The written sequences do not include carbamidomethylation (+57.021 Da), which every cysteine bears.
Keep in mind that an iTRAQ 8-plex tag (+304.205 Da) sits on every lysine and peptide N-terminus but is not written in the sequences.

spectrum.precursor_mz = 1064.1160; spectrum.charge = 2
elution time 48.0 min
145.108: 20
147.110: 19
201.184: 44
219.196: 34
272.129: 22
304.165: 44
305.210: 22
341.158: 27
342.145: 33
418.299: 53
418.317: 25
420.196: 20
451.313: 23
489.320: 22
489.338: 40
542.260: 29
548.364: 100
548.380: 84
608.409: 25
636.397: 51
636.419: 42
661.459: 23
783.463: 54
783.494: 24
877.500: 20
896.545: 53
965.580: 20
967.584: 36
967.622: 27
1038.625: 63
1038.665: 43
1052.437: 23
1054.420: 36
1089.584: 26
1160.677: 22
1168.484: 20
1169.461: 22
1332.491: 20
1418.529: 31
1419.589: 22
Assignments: [(451.313, "y1 +K"), (548.364, "y2 +P"), (661.459, "y3 +I"), (1089.584, "y7"), (418.299, "b1 +I"), (489.338, "b2 +A"), (636.397, "b3 +F"), (783.463, "b4 +F"), (896.545, "b5 +I"), (967.584, "b6 +A"), (1038.625, "b7 +A"), (608.409, "a3"), (305.210, "intact tag")]
ID: IAFFIAAPDSEIPK 99%
Mods: only the fixed ones
Calculated mass: 2126.2237 Da
Matched intensity: 42%
Backbone bonds with an ion: 10 of 13
Precursor neutral mass: 2126.217 Da

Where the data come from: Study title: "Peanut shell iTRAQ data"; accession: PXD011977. Sample: Arachis hypogaea. Experimental condition: run type: fraction series; material: shell; extract: high-pH reversed-phase peptide fraction; itraq channels: mixed treatment conditions. Proteins were subjected to digestion with trypsin. Instrument = TripleTOF 5600.